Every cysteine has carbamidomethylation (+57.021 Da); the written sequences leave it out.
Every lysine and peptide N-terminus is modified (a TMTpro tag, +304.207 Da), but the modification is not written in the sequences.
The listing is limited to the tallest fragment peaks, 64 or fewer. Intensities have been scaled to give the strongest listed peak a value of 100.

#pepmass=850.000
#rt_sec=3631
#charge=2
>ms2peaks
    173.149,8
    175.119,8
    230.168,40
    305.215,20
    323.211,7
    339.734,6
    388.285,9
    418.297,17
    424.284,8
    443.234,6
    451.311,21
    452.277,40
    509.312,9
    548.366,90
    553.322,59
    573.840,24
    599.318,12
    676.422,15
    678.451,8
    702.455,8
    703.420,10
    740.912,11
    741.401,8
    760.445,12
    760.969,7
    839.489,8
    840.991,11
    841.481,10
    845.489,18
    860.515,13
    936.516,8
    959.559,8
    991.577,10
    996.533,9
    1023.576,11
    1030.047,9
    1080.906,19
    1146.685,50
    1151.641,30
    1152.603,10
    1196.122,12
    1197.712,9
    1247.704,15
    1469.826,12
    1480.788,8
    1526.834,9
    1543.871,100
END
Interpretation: FTPPIYQPK - very strong
Formula: C70[13C]14H129N13[15N]4O19
Monoisotopic mass: 1698.0002 Da
Explained intensity: 48%
Backbone bonds with an ion: 6 of 8
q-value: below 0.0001
Measured neutral mass: 1697.985 Da
Order taken from the database: P3-I5
Marked peaks: 548.366 [y2] | 553.322 [b2] | 1146.685 [y7] | 452.277 [b1] | 1151.641 [b7] | 573.840 [y7++] | 451.311 [y1] | 1247.704 [y8] | 676.422 [y3] | 860.515 [b5] | 1023.576 [b6] | 840.991 [prec-H2O++] | 841.481 [prec-NH3++] | 839.489 [y4] | 424.284 [a1]

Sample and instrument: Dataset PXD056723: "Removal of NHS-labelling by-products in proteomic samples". The study covers Homo sapiens and Bos taurus. Sample conditions: strain: Expi293; material: cell line tryptic peptides; treatment: Tris quench. The peptides result from digestion with trypsin. The fragmentation method was HCD, and the measurements were made on Orbitrap Ascend.